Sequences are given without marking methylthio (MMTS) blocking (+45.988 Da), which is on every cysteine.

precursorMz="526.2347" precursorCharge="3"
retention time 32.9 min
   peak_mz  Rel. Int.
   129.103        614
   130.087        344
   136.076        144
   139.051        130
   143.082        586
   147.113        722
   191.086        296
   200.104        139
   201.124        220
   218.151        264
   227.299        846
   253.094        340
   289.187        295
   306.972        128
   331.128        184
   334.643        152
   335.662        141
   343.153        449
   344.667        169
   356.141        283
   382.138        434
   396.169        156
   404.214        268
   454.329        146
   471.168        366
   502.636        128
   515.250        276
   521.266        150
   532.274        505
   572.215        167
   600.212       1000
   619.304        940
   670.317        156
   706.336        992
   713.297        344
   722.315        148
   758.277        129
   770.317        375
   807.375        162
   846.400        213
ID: SMHDELGTSSQDAAK
ID confidence: very strong, 99%
Modified residues: none
Chemical formula: C62H101N19O27S
Share of listed intensity explained: 77%
Cleavages seen: 12 of 14
Order not shown by the fragments: S1-H3
Annotation: 147.113 (y1); 218.151 (y2); 289.187 (y3); 404.214 (y4); 532.274 (y5); 619.304 (y6); 706.336 (y7); 807.375 (y8); 356.141 (b3); 471.168 (b4); 600.212 (b5); 713.297 (b6); 770.317 (b7); 129.103 (y1-18); 130.087 (y1-17); 201.124 (y2-17); 515.250 (y5-17); 344.667 (y7-18^2+); 846.400 (y9-18); 191.086 (a2); 572.215 (a5); 143.082 (int. AA); 253.094 (int. HD); 331.128 (int. SQD); 382.138 (int. HDE)

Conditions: The material is from Arabidopsis thaliana. The study tests whether the nine ATG8 isoforms of Arabidopsis thaliana have specialised functions, using a nonuple atg8 mutant complemented with single isoforms. Proximity labelling proteomics (TurboID fused to ATG8A or ATG8H, with TurboID alone as control) in seedlings under nitrogen starvation or control medium identifies isoform-specific interactors. The enzyme used for digestion was trypsin. MS2 spectra: HCD, acquired on Orbitrap Exploris 480.